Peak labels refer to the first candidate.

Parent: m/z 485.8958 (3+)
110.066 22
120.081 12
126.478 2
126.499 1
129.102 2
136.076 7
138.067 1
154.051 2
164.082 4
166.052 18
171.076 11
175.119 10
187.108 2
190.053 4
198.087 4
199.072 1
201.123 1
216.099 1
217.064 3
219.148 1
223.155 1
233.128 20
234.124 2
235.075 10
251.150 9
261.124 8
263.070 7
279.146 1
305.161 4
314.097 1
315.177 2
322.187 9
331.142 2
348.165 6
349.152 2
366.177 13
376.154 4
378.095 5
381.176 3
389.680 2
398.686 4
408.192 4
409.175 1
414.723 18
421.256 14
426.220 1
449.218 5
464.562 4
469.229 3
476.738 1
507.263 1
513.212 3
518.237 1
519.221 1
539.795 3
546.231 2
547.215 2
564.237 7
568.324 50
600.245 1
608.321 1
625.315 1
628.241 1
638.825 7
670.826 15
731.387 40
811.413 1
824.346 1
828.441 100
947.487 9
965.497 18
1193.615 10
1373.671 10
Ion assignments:
y1	175.119
y2	322.187
y3	421.256
y4	568.324
y5	731.387
y6	828.441
y6++	414.723
y7	965.497
y8++	539.795
y9	1193.615
y10++	670.826
b2	263.070
b3	378.095
b5	628.241
y2-NH3	305.161
y6-NH3	811.413
y10-CH4SO++	638.825
b2-CH4SO	199.072
b3-CH4SO	314.097
b5-CH4SO	564.237
a2	235.075
a5	600.245
p-CH4SO+++	464.562
int(LH-CO)	223.155
int(PY-CO)	233.128
int(LH)	251.150
int(PY)	261.124
int(DLH)	366.177
int(M(+15.99)DL)	376.154
int(PYF)	408.192
int(PYFV)	507.263
int(M(+15.99)DLH)	513.212
imm. F	120.081
imm. Y	136.076
Ranked matches:
1) N(+0.98)M(+15.99)DLHPYFVFR (confidence 99%)
PTMs: deamidation on N1 and oxidation on M2 | Formula: C68H94N16O18S | Precursor error: +0.2 ppm | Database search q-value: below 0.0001 | From protein: S-adenosyl-L-methionine-dependent methyltransferase (SMACR_09840, A0A8S8Z961) | Position in protein: 322-332 | Protein's organism: Sordaria macrospora

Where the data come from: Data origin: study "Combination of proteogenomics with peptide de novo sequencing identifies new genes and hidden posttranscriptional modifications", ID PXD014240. Sample: Sordaria macrospora. Enzyme: trypsin.